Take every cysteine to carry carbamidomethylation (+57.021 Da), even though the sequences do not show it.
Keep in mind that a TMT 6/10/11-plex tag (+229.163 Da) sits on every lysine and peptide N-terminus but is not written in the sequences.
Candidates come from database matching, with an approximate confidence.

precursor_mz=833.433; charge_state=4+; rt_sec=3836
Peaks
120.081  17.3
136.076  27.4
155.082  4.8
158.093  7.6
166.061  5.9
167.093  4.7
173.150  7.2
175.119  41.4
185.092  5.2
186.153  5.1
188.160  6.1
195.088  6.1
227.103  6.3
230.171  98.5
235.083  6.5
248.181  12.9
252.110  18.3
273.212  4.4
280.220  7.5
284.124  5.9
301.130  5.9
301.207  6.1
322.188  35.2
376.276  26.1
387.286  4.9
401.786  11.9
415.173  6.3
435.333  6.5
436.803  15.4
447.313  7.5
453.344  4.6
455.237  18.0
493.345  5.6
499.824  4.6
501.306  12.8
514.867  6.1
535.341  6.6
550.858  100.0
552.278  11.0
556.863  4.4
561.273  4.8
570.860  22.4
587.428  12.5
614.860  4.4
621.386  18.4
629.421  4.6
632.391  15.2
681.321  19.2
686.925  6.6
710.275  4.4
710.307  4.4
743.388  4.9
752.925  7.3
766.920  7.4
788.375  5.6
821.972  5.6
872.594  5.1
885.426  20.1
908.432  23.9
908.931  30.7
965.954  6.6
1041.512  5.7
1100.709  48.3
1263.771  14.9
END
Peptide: KLTALDYHN(deam)PSGFNCKDETEFR (toss-up, 45%); KLTALDYHNPSGFN(deam)CKDETEFR (long shot, 20%); KLTALDYHNPSGFNCKDETEFR with an M+1 precursor (long shot, 20%)
Organism: Mus musculus
Peak identities (best match): immonium F = 120.081, immonium Y = 136.076, y1-NH3+ = 158.093, y1+ = 175.119, internal PS = 185.092, whole tag = 230.171, internal YH = 301.130, y2+ = 322.188, b4++ = 436.803, b5++ = 493.345, b6++ = 550.858, y4+ = 552.278, b1+ = 587.428, b7++ = 632.391, y5+ = 681.321, b4+ = 872.594, y13++ = 908.432, y13++ M+1 = 908.931, y14++ = 965.954, b6+ = 1100.709, b7+ = 1263.771

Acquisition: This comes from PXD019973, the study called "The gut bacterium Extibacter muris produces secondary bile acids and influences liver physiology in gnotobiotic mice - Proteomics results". Organism of origin: Mus musculus. Recorded for this sample: material: liver. Digest: trypsin. Note that the instrument was Q Exactive HF.